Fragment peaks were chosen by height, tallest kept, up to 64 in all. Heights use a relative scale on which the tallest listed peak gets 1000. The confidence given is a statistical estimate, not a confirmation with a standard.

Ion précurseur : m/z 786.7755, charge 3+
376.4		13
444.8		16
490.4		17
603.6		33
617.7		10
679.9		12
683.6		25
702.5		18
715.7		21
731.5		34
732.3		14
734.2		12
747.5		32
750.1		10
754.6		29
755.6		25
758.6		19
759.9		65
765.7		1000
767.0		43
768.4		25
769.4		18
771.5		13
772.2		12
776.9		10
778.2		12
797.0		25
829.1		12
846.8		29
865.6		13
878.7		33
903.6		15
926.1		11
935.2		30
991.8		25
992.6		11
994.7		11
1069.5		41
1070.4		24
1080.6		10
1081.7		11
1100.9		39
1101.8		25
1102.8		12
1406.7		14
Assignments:
* 603.6 = y3
* 991.8 = y14++
* 683.6 = b8++
* 747.5 = b10++
* 878.7 = b12++
* 935.2 = b13++
Best hit: (+229.16)-M(+15.99)MSK(+229.16)PQTSGAYVLNK(+229.16)
Match confidence: 0.55
Other possibilities: (+229.16)-MM(+15.99)SK(+229.16)PQTSGAYVLNK(+229.16), probability 0.35
Too few site-determining ions to place the modification firmly.
Organism: Homo sapiens; Measured neutral mass: 2357.305 Da

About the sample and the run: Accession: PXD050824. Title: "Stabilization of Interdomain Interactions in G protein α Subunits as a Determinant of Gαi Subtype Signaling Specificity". Source organism: Homo sapiens. Proximity-labeling proteomics compared the interaction partners of the closely related G protein subunits Gαi1 and Gαi2 to explain why Gαi1 engages targets such as PDZ-RhoGEF more strongly. Labeled proteins were digested on bead, multiplexed with TMT 11-plex and fractionated, so each run mixes all conditions. Digestion protease: trypsin. For these measurements the instrument was Orbitrap Fusion and fragmentation was done by CID. Fragments were measured at unit resolution, so match them within 0.5 m/z.